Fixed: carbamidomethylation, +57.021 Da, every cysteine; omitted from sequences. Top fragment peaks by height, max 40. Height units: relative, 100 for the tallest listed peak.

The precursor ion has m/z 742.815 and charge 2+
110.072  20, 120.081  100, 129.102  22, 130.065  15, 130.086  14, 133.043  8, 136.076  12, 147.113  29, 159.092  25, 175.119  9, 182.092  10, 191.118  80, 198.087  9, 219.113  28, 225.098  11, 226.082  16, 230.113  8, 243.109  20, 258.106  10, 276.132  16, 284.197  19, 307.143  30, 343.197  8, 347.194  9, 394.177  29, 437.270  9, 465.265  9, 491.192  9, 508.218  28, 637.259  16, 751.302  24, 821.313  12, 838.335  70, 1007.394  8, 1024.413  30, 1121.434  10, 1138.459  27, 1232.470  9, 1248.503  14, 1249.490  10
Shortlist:
1. AFQNWSNENSCK [confident]
Mods: only the fixed ones
Elemental formula: C62H89N19O22S
Calculated monoisotopic mass: 1483.6150 Da
Explained intensity: 78%
Backbone bonds with an ion: 10 of 11
Precursor neutral mass: 1483.615 Da
Identified fragments: {"Imm-F": 120.081, "y1-H2O": 129.102, "y1-NH3": 130.086, "Imm-C(cam)": 133.043, "y1": 147.113, "Imm-W": 159.092, "a2": 191.118, "b2": 219.113, "QN internal": 243.109, "FQ internal": 276.132, "y2": 307.143, "y3": 394.177, "y4-NH3": 491.192, "y4": 508.218, "y5": 637.259, "y6": 751.302, "y7-NH3": 821.313, "y7": 838.335, "y8-NH3": 1007.394, "y8": 1024.413, "y9-NH3": 1121.434, "y9": 1138.459, "y10-H2O": 1248.503, "y10-NH3": 1249.490}

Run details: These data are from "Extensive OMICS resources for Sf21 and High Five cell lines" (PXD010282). Organisms in this study: Spodoptera frugiperda and Trichoplusia ni. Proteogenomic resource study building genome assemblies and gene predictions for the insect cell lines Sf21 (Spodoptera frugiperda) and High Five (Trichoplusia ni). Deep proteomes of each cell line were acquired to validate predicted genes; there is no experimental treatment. Conditions of this sample: strain: Sf21; material: cells; extract: tryptic peptides, high pH reversed-phase prefractionated; method: MaxQuant Andromeda peak list, HCD FTMS. Protein digestion was performed with trypsin. Note that fragments of known charge are reported as if singly charged.